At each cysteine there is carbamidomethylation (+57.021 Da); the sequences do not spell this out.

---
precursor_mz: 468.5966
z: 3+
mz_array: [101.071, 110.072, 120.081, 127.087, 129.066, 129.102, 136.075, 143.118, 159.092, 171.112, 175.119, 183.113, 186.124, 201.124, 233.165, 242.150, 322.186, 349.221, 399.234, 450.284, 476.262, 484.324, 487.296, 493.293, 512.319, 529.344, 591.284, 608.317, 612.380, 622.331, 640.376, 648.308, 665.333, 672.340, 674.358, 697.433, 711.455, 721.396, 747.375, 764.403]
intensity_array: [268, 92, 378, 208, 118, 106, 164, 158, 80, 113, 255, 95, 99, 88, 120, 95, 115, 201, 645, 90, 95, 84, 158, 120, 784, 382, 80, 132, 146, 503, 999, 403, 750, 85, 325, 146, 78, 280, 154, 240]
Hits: {"RIELQVGDK[Carbamyl]FR": "90%"}
Mods: carbamylation on K9 | Elemental formula: C61H102N20O18 | Error: -0.1 ppm | Share of listed intensity explained: 62% | Residues the ladder does not order: R1-E3, D8-K9
Ions assigned:
640.38,b5
512.32,b4
665.33,y5
399.23,b3
648.31,y5-NH3
120.08,F immonium
101.07,Q immonium
175.12,y1
764.40,y6
127.09,b2-NH3^2
747.38,y6-NH3
612.38,a5
608.32,y4
322.19,y2
476.26,y3-NH3
242.15,internal LQ
484.32,a4
591.28,y4-NH3

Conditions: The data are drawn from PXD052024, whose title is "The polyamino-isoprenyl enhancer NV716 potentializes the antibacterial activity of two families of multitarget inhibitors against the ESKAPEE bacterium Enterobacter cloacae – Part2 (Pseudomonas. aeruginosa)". Taxonomy: Pseudomonas aeruginosa BWHPSA046. Sample details: strain: PAO1; material: total cell lysate; extract: streptavidin enrichment of desthiobiotin-clicked proteins. Proteolysis was carried out with trypsin. Mass spectrometer used: Q Exactive Plus. Fragment m/z values are singly charged equivalents where a charge could be assigned, and as recorded otherwise.